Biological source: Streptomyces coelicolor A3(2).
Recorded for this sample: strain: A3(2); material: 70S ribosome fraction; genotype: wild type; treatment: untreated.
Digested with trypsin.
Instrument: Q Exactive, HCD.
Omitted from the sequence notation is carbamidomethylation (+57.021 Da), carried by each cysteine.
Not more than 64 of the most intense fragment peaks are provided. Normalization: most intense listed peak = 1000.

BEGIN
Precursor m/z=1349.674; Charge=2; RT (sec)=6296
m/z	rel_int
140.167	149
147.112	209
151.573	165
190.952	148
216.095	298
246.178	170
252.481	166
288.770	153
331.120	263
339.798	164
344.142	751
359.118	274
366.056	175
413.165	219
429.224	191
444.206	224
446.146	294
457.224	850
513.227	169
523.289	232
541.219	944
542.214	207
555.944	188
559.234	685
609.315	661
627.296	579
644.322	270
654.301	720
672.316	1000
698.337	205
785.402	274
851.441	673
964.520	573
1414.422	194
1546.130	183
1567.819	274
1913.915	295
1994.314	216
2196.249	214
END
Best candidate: LSQDDLLAQFEEMTLIELSEFVK 0.90
Modifications: none
Molecular formula: C121H192N26O41S
Calculated monoisotopic mass: 2697.3459 Da
Share of listed intensity explained: 73%
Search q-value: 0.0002
From protein: Large ribosomal subunit protein bL12 (rplL, P41102)
Protein positions: 4-26
Order taken from the database: L1-D4, A8-F10, E11-L15, E17-L18, S19-F21
Peaks accounted for:
y1+	147.112
internal-SQ	216.095
y2+	246.178
internal-SQD	331.120
internal-DDL	344.142
internal-QDD	359.118
b4+	444.206
internal-SQDD	446.146
internal-DDLL	457.224
b5-H2O+	541.219
b5-NH3+	542.214
b5+	559.234
y5+	609.315
a6+	644.322
b6-H2O+	654.301
b6+	672.316
b7+	785.402
y7+	851.441
y8+	964.520
y13+	1567.819
y16+	1913.915